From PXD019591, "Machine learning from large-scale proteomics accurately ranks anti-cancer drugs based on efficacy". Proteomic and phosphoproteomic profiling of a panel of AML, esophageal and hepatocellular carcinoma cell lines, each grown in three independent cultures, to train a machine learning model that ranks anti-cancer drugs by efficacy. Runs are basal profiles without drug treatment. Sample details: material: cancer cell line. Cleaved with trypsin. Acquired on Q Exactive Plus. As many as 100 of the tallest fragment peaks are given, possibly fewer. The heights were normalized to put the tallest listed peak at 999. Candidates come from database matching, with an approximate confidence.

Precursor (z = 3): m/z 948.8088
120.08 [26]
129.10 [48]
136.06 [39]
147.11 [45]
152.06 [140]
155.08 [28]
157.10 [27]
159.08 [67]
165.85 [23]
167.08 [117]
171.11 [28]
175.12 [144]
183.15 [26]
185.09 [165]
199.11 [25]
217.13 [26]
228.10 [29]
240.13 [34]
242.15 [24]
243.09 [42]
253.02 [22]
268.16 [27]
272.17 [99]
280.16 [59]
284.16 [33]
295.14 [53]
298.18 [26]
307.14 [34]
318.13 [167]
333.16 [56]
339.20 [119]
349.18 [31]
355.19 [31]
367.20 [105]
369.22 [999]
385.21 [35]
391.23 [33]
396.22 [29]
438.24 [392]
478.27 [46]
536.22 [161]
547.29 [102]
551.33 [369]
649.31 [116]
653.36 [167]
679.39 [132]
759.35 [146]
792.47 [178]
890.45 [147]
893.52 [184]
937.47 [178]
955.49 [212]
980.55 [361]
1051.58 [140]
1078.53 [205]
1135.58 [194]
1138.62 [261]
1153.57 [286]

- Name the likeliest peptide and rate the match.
  ASVGPLQSGASPTPSISASASTLQLS[Phospho]PPR (0.99)

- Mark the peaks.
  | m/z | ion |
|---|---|
| 129.10 | internal-VG-CO |
| 155.08 | internal-GP |
| 157.10 | internal-VG |
| 167.08 | internal-SP-H2O |
| 171.11 | internal-PT-CO |
| 175.12 | y1 |
| 185.09 | internal-SP |
| 199.11 | internal-PT |
| 240.13 | b3-H2O |
| 242.15 | internal-LQ |
| 268.16 | internal-GPL |
| 272.17 | y2 |
| 280.16 | internal-PSI-H2O |
| 298.18 | internal-PSI |
| 339.20 | internal-PLQ |
| 369.22 | y3 |
| 385.21 | internal-PSIS |
| 396.22 | internal-GPLQ |
| 438.24 | y4-H3PO4 |
| 536.22 | y4 |
| 551.33 | y5-H3PO4 |
| 649.31 | y5 |
| 653.36 | b7 |
| 679.39 | y6-H3PO4 |
| 759.35 | y6-H2O |
| 792.47 | y7-H3PO4 |
| 890.45 | y7 |
| 893.52 | y8-H3PO4 |
| 937.47 | b11-H2O |
| 955.49 | b11 |
| 980.55 | y9-H3PO4 |
| 1051.58 | y10-H3PO4 |
| 1078.53 | y9 |
| 1135.58 | b13-H2O |
| 1138.62 | y11-H3PO4 |
| 1153.57 | b13 |

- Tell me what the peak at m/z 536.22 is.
  What appears at m/z 536.22 is y4, namely the last 4 residues (SPPR), charge 1+.

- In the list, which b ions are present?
  b7, b11 and b13.

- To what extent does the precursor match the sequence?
  Calc. m/z 948.8095, error -0.7 ppm.

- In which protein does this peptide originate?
  Zinc finger protein 280D (ZNF280D, Q6N043), residues 520 to 548.